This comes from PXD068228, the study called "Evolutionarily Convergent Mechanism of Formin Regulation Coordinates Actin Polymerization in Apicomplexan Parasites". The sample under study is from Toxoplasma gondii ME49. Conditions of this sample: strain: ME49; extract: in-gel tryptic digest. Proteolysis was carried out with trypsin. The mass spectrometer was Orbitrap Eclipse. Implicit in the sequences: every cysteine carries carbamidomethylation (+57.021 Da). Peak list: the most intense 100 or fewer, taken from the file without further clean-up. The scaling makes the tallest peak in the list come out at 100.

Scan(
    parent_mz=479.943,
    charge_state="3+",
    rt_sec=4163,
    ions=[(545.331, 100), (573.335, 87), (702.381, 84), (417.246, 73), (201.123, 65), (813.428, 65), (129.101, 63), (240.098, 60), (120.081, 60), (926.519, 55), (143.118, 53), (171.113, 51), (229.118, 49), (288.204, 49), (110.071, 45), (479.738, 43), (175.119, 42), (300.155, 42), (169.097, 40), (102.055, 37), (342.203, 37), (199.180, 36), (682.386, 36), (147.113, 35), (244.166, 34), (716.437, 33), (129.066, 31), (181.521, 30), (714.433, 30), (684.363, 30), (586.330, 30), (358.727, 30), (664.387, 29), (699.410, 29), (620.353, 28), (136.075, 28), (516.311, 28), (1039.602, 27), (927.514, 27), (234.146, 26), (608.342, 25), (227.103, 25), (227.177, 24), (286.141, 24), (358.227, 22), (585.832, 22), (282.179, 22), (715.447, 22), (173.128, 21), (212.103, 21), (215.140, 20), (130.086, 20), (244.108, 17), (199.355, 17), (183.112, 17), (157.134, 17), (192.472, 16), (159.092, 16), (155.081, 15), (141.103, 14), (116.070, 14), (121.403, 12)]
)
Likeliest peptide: VADILLMHPTISK
Confidence: 99%
Lower-ranked matches: nothing close
PTMs: none | Protein: FHA domain-containing protein (TGME49_201790, S8F3D9) | Location: 458-470 | Organism: Toxoplasma gondii
Peaks accounted for:
- 545.33: y5
- 813.43: y7
- 129.10: y1-H2O
- 926.52: y8
- 143.12: a2
- 171.11: b2
- 110.07: imm(H)
- 300.16: internal ADI
- 342.20: internal DIL
- 682.39: y6
- 147.11: y1
- 664.39: y6-H2O
- 1039.60: y9
- 927.51: y8 M+1
- 234.15: y2
- 286.14: b3
- 130.09: y1-NH3